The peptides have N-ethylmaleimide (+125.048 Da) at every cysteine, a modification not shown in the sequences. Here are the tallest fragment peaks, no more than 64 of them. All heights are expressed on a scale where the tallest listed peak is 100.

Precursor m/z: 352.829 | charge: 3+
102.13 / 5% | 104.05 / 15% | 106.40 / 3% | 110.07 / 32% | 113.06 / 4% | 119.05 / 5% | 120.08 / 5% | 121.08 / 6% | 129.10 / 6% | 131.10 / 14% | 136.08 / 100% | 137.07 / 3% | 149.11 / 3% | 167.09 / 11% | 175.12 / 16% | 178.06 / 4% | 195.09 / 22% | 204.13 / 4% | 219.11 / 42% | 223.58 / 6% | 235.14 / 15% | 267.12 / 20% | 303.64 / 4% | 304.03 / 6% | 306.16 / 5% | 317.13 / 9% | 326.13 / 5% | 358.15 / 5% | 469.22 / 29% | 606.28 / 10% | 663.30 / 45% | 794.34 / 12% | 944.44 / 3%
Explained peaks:
175.12: y1
306.16: y2
469.22: y3
606.28: y4
303.64: y4^2+
663.30: y5
794.34: y6
235.14: a2
167.09: int GH-CO
195.09: int GH
326.13: int MGH
358.15: int GHY
104.05: M immonium
110.07: H immonium
136.08: Y immonium
Best hit: VYMGHYMR, 0.99
Bonds covered: 6 of 7
Protein: Glucose-1-phosphatase (agp, P19926)
Organism: Escherichia coli
Specificity: one end was not made by the enzyme
Order not fixed by the main ion series: V1-Y2

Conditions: The sample was obtained from Escherichia coli. Sample details: material: periplasmic proteins; medium: M9 medium; mixed: unlabeled and 15N-labeled cells; fraction: 7. The proteins were cleaved with trypsin. Precursors were fragmented using HCD; instrument: Q Exactive.